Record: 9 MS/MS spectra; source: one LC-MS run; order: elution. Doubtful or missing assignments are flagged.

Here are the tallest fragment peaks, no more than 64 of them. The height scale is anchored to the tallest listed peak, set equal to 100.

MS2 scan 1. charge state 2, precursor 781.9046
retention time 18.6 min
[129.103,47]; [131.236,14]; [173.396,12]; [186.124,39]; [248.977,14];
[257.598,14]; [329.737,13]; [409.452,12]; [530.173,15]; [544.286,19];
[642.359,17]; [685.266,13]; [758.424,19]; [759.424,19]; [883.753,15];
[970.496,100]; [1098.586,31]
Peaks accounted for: {"970.50": "y9", "186.12": "int. GK", "1098.59": "y10", "544.29": "y5", "759.42": "y7 M+1", "758.42": "y7", "642.36": "y12 2+"}
Ranked matches:
#1 YDGKKPDTLGPNTR selected as M+1 [high]
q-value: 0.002
Precursor neutral mass: 1561.795 Da (M+1 peak)
Residues the ladder does not order: Y1-D2, G3-K4, P6-D7, T8-L9, G10-R14

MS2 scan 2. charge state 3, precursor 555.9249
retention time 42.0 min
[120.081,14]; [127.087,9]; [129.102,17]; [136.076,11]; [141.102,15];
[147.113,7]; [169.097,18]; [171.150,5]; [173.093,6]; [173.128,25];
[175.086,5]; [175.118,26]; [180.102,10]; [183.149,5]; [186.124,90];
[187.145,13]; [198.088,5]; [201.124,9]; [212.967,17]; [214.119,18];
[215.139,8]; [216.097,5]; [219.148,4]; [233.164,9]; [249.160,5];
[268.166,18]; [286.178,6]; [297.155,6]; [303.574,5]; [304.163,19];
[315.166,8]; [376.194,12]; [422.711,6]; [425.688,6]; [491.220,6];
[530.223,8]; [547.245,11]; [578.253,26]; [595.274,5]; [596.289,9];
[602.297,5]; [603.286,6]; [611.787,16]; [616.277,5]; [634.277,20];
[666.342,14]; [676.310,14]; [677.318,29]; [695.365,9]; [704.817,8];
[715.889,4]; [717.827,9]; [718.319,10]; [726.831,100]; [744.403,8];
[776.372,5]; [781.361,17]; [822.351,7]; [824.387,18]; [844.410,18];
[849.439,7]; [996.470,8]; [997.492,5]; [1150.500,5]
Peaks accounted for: {"726.83": "y12 2+", "186.12": "a2", "175.12": "y1", "173.13": "int. VT-CO", "634.28": "y5", "304.16": "y2", "214.12": "b2", "844.41": "y7", "611.79": "y10 2+", "676.31": "y11 2+", "547.25": "y4", "718.32": "y12-NH3 2+", "717.83": "y12-H2O 2+", "201.12": "int. VT", "315.17": "b3", "530.22": "y4-NH3", "822.35": "b7", "297.16": "b3-H2O", "422.71": "y7 2+", "616.28": "y5-H2O", "776.37": "y13 2+"}
Ranked matches:
#1 NVTELNEPLSNEER with a sodium ion in place of a proton (+21.982 Da) (unlocalised) [high]
Precursor neutral mass: 1664.753 Da

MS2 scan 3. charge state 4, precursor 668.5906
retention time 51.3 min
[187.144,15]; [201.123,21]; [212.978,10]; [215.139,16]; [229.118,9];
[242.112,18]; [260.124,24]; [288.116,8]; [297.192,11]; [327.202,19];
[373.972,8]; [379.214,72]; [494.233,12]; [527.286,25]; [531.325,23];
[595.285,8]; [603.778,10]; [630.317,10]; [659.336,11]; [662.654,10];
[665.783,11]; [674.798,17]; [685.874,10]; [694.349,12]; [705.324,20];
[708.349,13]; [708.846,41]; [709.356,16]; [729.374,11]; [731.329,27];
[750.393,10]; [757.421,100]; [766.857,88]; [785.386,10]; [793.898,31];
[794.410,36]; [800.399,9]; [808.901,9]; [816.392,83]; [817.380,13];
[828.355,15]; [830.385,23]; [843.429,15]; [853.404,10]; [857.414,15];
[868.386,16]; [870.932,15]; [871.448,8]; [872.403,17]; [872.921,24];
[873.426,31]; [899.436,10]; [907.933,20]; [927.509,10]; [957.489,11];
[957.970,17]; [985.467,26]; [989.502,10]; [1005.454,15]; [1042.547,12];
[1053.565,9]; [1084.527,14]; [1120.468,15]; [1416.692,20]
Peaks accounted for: {"757.42": "y6", "379.21": "y6 2+", "793.90": "y14 2+", "985.47": "b9", "531.33": "y4", "201.12": "a2", "907.93": "b17 2+", "872.40": "b16 2+", "857.41": "b8", "843.43": "y15 2+", "1084.53": "b10", "494.23": "b5", "694.35": "b7", "1042.55": "y9", "750.39": "y13 2+", "685.87": "y12 2+", "785.39": "y14-NH3 2+", "927.51": "y8", "229.12": "b2", "595.29": "b6", "288.12": "int. SEA"}
Ranked matches:
#1 LDAGHTVYQVSEAEKDAVPEEVKR selected as M+1 [very high]
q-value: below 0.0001
Precursor neutral mass: 2670.333 Da (M+1 peak)
Residues the ladder does not order: L1-D2, A3-H5, A13-K15, P19-E20, E21-R24

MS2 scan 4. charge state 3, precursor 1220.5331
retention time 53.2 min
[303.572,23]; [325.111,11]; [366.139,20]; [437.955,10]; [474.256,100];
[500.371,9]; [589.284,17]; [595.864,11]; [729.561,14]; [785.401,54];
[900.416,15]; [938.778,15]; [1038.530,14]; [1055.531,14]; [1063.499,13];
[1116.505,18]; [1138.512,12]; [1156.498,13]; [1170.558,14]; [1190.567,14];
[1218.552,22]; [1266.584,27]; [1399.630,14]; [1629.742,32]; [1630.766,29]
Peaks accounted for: {"474.26": "y4", "785.40": "y7", "1629.74": "y15", "1218.55": "y23 2+", "1116.51": "y10", "589.28": "y5", "900.42": "y8", "1399.63": "y26 2+"}
Ranked matches:
#1 DTEGENSQSFQGGEQGHQLPSESLSEDPVDPETK selected as M+1 [low]
#2 DTEGEN[Deamidated]SQSFQGGEQGHQLPSESLSEDPVDPETK [very low]
Precursor neutral mass: 3658.577 Da (M+1 peak)

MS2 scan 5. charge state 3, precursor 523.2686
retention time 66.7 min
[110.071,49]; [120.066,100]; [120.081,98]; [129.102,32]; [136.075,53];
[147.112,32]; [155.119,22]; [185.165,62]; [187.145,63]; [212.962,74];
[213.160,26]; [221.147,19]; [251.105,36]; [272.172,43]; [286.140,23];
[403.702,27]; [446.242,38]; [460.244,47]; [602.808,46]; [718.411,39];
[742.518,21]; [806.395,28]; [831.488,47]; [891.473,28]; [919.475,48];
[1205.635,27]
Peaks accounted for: {"120.07": "y1", "120.08": "imm. F", "185.17": "a2", "110.07": "imm. H", "919.48": "b8", "460.24": "b8 2+", "602.81": "b11 2+", "251.11": "y2", "806.40": "b7", "403.70": "b7 2+", "213.16": "b2", "286.14": "int. VEG"}
Ranked matches:
#1 VIHDHFGIVEGLMT [high]
Precursor mass error: -1.6 ppm
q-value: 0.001
Precursor neutral mass: 1566.784 Da
Residues the ladder does not order: V1-I2, H3-G7, V9-G11

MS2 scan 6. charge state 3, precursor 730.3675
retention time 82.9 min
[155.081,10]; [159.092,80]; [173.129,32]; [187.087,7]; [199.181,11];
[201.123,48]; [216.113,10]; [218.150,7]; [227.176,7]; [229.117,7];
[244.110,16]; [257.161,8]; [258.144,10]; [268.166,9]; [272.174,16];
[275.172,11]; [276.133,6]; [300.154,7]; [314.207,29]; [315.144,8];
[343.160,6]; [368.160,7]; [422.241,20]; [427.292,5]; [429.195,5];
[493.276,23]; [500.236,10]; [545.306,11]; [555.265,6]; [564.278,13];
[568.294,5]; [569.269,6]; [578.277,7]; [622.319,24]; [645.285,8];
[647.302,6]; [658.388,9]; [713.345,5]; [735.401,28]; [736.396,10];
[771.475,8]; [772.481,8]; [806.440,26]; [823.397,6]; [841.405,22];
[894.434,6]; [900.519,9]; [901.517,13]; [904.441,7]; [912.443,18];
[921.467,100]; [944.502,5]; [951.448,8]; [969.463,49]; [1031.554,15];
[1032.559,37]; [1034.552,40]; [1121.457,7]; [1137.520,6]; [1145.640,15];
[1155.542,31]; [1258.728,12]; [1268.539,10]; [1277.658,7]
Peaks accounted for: {"921.47": "y8", "159.09": "imm. W", "969.46": "b11", "201.12": "int. IN[Deamidated]-CO", "1034.55": "y9", "1155.54": "b12", "735.40": "y6", "806.44": "y7", "622.32": "y5", "493.28": "y4", "841.41": "b9", "422.24": "y3", "912.44": "b10", "244.11": "int. GW", "275.17": "y2", "258.14": "y2-NH3", "216.11": "int. GW-CO", "155.08": "int. GP", "268.17": "int. PVA", "645.29": "b7", "951.45": "b11-H2O", "315.14": "int. AGW", "257.16": "y2-H2O", "578.28": "b12 2+", "229.12": "int. IN[Deamidated]", "904.44": "y8-NH3", "1277.66": "y11", "300.15": "int. IN[Deamidated]A", "894.43": "b10-H2O", "823.40": "b9-H2O", "276.13": "int. FQ", "569.27": "b12-H2O 2+", "429.20": "int. N[Deamidated]ALE"}
Ranked matches:
#1 GATDDKGPVAGWIN[Deamidated]ALEAFQK [very high]
Precursor mass error: +0.3 ppm
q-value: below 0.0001
Precursor neutral mass: 2188.081 Da
Residues the ladder does not order: G1-G7, P8-V9, Q20-K21

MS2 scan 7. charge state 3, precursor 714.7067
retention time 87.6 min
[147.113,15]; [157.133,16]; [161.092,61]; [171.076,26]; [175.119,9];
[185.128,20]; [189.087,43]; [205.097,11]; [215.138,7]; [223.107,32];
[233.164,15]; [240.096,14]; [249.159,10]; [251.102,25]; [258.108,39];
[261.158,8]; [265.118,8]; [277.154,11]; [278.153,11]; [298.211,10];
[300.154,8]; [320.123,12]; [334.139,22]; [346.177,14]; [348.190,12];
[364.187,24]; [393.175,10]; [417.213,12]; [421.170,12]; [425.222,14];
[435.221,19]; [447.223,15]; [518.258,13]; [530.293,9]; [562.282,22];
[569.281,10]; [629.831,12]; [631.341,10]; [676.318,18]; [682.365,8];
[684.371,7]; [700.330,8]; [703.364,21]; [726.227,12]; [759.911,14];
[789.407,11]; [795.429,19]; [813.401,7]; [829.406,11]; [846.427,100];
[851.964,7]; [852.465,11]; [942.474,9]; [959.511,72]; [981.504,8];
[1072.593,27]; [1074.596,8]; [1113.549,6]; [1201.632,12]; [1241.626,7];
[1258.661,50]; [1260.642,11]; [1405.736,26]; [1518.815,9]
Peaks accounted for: {"846.43": "y7", "959.51": "y8", "161.09": "a2", "1258.66": "y11", "189.09": "b2", "258.11": "b3-H2O", "223.11": "int. SY-CO", "1072.59": "y9", "171.08": "b2-H2O", "1405.74": "y12", "251.10": "int. SY", "364.19": "int. SYL", "562.28": "y4", "334.14": "int. FGE", "703.36": "y12 2+", "185.13": "int. LA", "795.43": "y14 2+", "435.22": "int. SYLA", "676.32": "y5", "157.13": "int. LA-CO", "147.11": "y1", "447.22": "int. LFGE", "233.16": "int. LF-CO", "346.18": "int. SYL-H2O", "425.22": "y3", "759.91": "y13 2+", "421.17": "b4-H2O", "348.19": "int. YLA", "629.83": "y11 2+", "1201.63": "y10", "278.15": "y2", "277.15": "int. YL", "789.41": "y6", "852.47": "y15 2+ M+1", "829.41": "y7-NH3", "205.10": "int. FG", "298.21": "int. LAL", "249.16": "int. YL-CO", "942.47": "y8-NH3", "1518.82": "y13", "261.16": "int. LF", "300.15": "int. GEI", "1241.63": "y11-NH3", "851.96": "y15 2+"}
Ranked matches:
#1 TSSYLALFGEILGLNHFMK selected as M+1 [very high]
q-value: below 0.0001
Precursor neutral mass: 2141.098 Da (M+1 peak)
Residues the ladder does not order: T1-S2, S3-Y4

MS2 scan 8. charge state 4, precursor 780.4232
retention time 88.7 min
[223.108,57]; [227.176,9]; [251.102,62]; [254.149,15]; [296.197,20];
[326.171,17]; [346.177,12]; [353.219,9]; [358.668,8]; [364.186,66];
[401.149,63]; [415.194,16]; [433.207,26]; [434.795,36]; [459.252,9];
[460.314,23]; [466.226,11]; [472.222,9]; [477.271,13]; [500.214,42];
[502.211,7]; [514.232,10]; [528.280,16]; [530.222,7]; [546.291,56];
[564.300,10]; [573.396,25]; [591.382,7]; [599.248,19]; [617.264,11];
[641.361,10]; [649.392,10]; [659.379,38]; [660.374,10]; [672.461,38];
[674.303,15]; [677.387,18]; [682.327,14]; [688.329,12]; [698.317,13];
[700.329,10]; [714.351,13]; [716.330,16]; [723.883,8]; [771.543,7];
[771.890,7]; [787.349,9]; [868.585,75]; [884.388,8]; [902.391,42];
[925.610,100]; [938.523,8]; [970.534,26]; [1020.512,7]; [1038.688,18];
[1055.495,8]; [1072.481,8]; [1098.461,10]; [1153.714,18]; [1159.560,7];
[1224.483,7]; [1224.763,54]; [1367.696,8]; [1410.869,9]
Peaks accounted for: {"925.61": "y9", "868.59": "y8", "364.19": "b3", "401.15": "int. PMGD", "251.10": "b2", "223.11": "a2", "546.29": "b5-H2O", "1224.76": "y12", "500.21": "int. PMGDV", "659.38": "b6-H2O", "672.46": "y6", "434.80": "y8 2+", "970.53": "y19 2+", "573.40": "y5", "460.31": "y4", "296.20": "int. PVV", "1153.71": "y11", "1038.69": "y10", "677.39": "b6", "326.17": "int. PID", "254.15": "int. GPV", "477.27": "b4", "346.18": "b3-H2O", "649.39": "a6", "564.30": "b5", "1410.87": "y14", "353.22": "int. GPVV", "227.18": "int. LL", "459.25": "b4-H2O", "771.54": "y7"}
Ranked matches:
#1 SYLLSLPMGDVPIDGM[Oxidation]SVADLGPVVLSLLK selected as M+3 [high]
#2 SYLLSLPM[Oxidation]GDVPIDGMSVADLGPVVLSLLK selected as M+3 [very low]
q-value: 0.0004
Precursor neutral mass: 3117.664 Da (M+3 peak)
Residues the ladder does not order: S1-Y2, P7-V11, P12-M16, S17-V18, S27-K30

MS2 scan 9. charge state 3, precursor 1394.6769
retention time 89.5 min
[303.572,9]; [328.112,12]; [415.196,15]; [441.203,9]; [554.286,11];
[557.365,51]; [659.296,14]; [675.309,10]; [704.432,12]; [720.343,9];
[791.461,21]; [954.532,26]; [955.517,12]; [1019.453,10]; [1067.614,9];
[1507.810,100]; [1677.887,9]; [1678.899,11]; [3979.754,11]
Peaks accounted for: {"1507.81": "y13", "557.37": "y5", "954.53": "y8", "791.46": "y7", "415.20": "b3", "328.11": "int. PDD", "704.43": "y6", "955.52": "y17-H2O 2+", "1678.90": "y15 M+1", "720.34": "b6", "1067.61": "y9", "1677.89": "y15"}
Ranked matches:
#1 DIWFGTPEGEFVSMGIISDGNSYGIPDDLLYSFPVTIK selected as M+2 [low]
#2 DIWFGTPEGEFVSMGIISDGN[Deamidated]SYGIPDDLLYSFPVTIK selected as M+1 [very low]
Precursor neutral mass: 4181.009 Da (M+2 peak)

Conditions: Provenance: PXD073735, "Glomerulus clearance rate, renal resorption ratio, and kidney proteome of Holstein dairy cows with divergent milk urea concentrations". Biological source: Bos taurus. The protease here was trypsin. Run on Q Exactive HF.